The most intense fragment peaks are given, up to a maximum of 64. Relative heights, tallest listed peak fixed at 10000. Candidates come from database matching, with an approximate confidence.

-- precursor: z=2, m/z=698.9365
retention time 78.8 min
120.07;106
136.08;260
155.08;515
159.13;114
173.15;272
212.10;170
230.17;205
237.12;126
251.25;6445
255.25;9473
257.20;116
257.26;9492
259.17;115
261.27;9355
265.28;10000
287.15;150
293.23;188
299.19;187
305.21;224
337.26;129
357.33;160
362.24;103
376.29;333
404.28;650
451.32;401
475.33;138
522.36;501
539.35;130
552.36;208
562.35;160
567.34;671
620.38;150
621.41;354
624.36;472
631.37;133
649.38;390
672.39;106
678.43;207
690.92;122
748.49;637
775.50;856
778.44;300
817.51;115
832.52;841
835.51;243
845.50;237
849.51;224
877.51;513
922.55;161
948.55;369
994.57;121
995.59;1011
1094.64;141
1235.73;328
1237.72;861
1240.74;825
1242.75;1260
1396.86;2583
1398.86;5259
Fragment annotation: parent = 1396.86, y4 = 748.49, y1 = 451.32, b4 = 649.38, y5 = 835.51, b6 = 845.50, cleaved tag = 305.21, y2 = 552.36, y6 = 922.55, b3 = 562.35, b2 = 475.33, b4-H2O = 631.37, y5-H2O = 817.51, b1 = 362.24
Possible identities:
1. (tmtpro)-GISSVPTK(tmtpro) (0.75)
Observed mass: 1395.858 Da

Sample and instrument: Sample: Cricetulus griseus. The sample: run type: fraction series; strain: CHO-K1 GS; material: cells; extract: tryptic peptides, high pH reversed-phase fraction; fraction: fraction 4. Enzyme: trypsin. MS used: timsTOF Pro.